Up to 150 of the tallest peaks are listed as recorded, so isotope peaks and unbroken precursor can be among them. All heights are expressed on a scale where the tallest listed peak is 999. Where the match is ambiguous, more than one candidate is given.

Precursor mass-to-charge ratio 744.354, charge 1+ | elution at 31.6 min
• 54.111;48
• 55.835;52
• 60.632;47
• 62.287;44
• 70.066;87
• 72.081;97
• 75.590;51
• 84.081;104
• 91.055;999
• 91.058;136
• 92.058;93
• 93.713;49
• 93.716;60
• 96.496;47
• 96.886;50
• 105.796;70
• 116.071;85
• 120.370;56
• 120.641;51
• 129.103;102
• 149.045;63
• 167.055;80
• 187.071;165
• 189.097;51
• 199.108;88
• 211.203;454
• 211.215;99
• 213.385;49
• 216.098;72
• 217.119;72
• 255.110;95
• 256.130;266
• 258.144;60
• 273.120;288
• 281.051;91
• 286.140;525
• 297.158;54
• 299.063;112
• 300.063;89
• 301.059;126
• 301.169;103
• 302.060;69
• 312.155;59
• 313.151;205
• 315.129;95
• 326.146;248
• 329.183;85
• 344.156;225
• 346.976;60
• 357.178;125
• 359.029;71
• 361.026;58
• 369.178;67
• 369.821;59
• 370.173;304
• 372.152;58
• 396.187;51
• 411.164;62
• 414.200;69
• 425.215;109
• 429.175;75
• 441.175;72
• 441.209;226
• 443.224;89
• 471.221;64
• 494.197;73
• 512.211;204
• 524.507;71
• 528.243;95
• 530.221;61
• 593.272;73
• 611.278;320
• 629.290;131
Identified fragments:
  70.07 imm(P)
  72.08 imm(V)
  116.07 y1
  187.07 b2
  199.11 y2-H2O
  216.10 int. GGT
  217.12 y2
  256.13 y3-H2O
  258.14 a3
  273.12 int. GGGT
  286.14 b3
  313.15 y4-H2O
  329.18 a4
  357.18 b4
  370.17 y5-H2O
  396.19 b5-H2O
  414.20 b5
  441.21 y6-H2O
  443.22 a6
  471.22 b6
  528.24 b7
  611.28 b8-H2O
  629.29 b8
Possible identities:
  GEVAGGGTP	very high
Modifications: none | Molecular formula: C30H49N9O13 | Theoretical neutral mass: 743.3450 Da | Intensity explained: 40% | Backbone bonds with an ion: 7 of 8 | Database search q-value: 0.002 | From protein: Protein fem-1 homolog A (FEM1A, Q9BSK4) | Taxon: Homo sapiens | Neutral mass: 743.347 Da | Order not shown by the fragments: G1-E2

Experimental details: In terms of species, the sample is from Homo sapiens. The sample: strain: HAP1; material: cultured cells; extract: HLA class I immunopeptides (W6/32 immunoprecipitation). Undigested sample; no protease applied. Acquisition details: instrument Q Exactive HF, fragmentation HCD.